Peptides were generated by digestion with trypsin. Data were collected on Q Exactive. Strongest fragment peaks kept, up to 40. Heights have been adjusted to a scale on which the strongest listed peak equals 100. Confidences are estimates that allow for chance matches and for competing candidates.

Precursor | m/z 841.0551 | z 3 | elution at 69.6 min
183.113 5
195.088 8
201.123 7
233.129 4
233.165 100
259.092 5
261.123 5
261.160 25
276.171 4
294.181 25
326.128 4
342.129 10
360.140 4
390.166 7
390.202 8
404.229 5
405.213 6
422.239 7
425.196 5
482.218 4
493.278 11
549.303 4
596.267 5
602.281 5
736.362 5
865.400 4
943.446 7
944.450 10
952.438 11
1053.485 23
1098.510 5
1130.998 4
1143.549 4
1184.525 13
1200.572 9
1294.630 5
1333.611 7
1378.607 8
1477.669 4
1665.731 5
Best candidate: FIEETVHGMVGHMTSENEAQFK
Confidence: secure
Modified residues: none | Molecular formula: C109H165N29O36S2 | Mass error: +0.8 ppm | Matched intensity: 84% | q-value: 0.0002 | Residues whose order the peaks leave open: F1-I2, E4-H7, G8-M9, N17-E18, F21-K22
Peaks accounted for: 294.181 -> y2+, 422.239 -> y3+, 493.278 -> y4+, 736.362 -> y6+, 865.400 -> y7+, 952.438 -> y8+, 1053.485 -> y9+, 1184.525 -> y10+, 1378.607 -> y12+, 1477.669 -> y13+, 1665.731 -> y15+, 1130.998 -> y20++, 261.160 -> b2+, 390.202 -> b3+, 1143.549 -> b10+, 1200.572 -> b11+, 276.171 -> y2-H2O+, 404.229 -> y3-H2O+, 405.213 -> y3-NH3+, 602.281 -> b5-H2O+, 233.165 -> a2+, 183.113 -> internal TV-H2O, 195.088 -> internal HG, 201.123 -> internal TV, 259.092 -> internal EE, 326.128 -> internal HGM, 342.129 -> internal EET-H2O, 360.140 -> internal EET, 425.196 -> internal VHGM